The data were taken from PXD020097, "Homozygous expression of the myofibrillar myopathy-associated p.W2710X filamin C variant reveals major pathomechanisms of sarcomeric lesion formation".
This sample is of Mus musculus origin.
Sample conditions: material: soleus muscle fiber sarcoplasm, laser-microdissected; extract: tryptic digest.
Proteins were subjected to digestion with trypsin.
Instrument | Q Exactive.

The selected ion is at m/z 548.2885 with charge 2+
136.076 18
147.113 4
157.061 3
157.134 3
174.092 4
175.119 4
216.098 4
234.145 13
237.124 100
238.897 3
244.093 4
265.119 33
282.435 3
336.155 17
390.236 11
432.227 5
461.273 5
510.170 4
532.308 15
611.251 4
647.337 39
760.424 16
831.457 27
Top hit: TYALN(+0.98)AAGVSK
Reliability: 99%
Mods: deamidation on N5
Formula: C48H78N12O17
Precursor error: +1.5 ppm
Bond coverage: 8 of 10
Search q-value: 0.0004
Species: Mus musculus
Observed mass: 1094.562 Da
Order not shown by the fragments: T1-Y2, G8-V9
Peaks accounted for:
136.076 18 immonium Y
147.113 4 y1
157.061 3 unknown
157.134 3 unknown
174.092 4 unknown
175.119 4 unknown
216.098 4 unknown
234.145 13 y2
237.124 100 a2
238.897 3 unknown
244.093 4 unknown
265.119 33 b2
282.435 3 unknown
336.155 17 b3
390.236 11 y4
432.227 5 unknown
461.273 5 y5
510.170 4 unknown
532.308 15 y6
611.251 4 unknown
647.337 39 y7
760.424 16 y8
831.457 27 y9